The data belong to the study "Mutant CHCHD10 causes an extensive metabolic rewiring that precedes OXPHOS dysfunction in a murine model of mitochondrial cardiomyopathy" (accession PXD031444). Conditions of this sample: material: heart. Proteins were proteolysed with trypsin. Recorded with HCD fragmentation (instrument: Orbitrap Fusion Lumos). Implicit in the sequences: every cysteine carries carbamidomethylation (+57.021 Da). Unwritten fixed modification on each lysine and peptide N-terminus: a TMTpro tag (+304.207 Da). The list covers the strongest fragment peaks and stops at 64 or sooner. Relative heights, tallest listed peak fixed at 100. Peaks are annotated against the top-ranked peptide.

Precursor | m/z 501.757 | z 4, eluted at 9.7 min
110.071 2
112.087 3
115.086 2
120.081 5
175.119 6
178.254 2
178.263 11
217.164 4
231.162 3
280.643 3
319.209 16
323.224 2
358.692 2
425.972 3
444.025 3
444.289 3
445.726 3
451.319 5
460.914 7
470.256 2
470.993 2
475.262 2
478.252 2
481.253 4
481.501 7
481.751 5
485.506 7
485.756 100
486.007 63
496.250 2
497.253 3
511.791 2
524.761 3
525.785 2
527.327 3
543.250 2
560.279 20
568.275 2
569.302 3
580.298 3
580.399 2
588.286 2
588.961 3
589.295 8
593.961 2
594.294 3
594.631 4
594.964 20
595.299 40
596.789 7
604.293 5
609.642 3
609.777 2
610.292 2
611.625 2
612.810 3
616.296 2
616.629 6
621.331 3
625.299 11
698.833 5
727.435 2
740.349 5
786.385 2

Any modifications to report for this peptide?
Modified: yes (oxidation on M2).

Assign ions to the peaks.
485.756 = precursor-64^4+ | 486.007 = precursor-64^4+ 13C | 560.279 = y5 | 625.299 = y13^2+ | 596.789 = y12^2+ | 175.119 = y1 | 698.833 = y14^2+ | 120.081 = immonium F | 231.162 = b1^2+ | 524.761 = y10^2+ | 112.087 = immonium R-17 | 497.253 = precursor-18^4+ | 445.726 = y8^2+ | 280.643 = y5^2+ | 616.296 = y13-18^2+ | 358.692 = y6^2+ | 568.275 = y11^2+ | 496.250 = y9^2+ | 543.250 = y5-17 | 786.385 = y7-17

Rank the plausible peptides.
RM(ox)FGGSGTSSRPSSNR
Estimated confidence: 0.99
Other possibilities: none close

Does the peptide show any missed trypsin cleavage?
1, located after R1.

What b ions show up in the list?
b1.

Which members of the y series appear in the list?
y1, y5, y6, y8, y9, y10, y11, y12, y13 and y14.

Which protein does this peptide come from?
Vimentin (Vim, P20152), residues 13 to 28.